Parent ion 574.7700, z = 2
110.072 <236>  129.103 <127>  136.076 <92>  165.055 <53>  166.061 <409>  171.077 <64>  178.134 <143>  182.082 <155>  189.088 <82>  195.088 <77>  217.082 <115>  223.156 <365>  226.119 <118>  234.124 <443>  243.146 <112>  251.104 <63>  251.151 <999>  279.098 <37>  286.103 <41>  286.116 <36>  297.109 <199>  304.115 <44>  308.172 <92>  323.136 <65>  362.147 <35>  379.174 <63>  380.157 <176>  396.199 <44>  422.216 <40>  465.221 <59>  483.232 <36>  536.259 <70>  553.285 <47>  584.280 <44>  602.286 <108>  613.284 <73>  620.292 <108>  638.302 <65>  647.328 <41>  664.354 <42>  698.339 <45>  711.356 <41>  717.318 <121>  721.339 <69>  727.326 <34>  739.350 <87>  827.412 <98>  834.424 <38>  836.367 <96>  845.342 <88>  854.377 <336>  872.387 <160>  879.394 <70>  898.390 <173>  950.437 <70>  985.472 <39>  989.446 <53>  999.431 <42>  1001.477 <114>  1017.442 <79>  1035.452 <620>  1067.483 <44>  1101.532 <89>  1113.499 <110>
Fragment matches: y1 = 182.082, y2 = 297.109, y5 = 613.284, y6 = 727.326, y8 = 898.390, y9 = 1035.452, b2 = 251.151, b3 = 308.172, b4 = 422.216, b5 = 536.259, b6 = 664.354, y2-H2O = 279.098, y9-H2O = 1017.442, b6-NH3 = 647.328, b8-H2O = 834.424, b9-NH3 = 950.437, a2 = 223.156, int(ST-H2O) = 171.077, int(ST) = 189.088, int(HG) = 195.088, int(TD) = 217.082, int(NK) = 243.146, int(STD-H2O) = 286.103, int(GNN) = 286.116, int(STD) = 304.115, immonium H = 110.072, immonium Y = 136.076
Leading candidate: LHGNNKSTDY
Confidence: 99%
Modifications: none; Formula: C48H73N15O18; Monoisotopic mass: 1147.5258 Da; Explained intensity: 51%; Backbone bonds with an ion: 8 of 9; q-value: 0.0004; Residues the ladder does not order: S7-T8

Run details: Species of origin: Caenorhabditis elegans. Recorded for this sample: strain: syp-4::ha(ie29); gfp::cosa-1(meIs8); genotype: HA-tagged SYP-4, GFP-tagged COSA-1; material: meiotic nuclei from germline; time: young adult (48 hours after L1); medium: peptone-enriched nematode growth medium with E. coli OP50; treatment: bait: anti-HA antibody (SYP-4::HA); extract: anti-HA immunoprecipitation, in-gel digestion. The peptides come from proteins digested with chymotrypsin.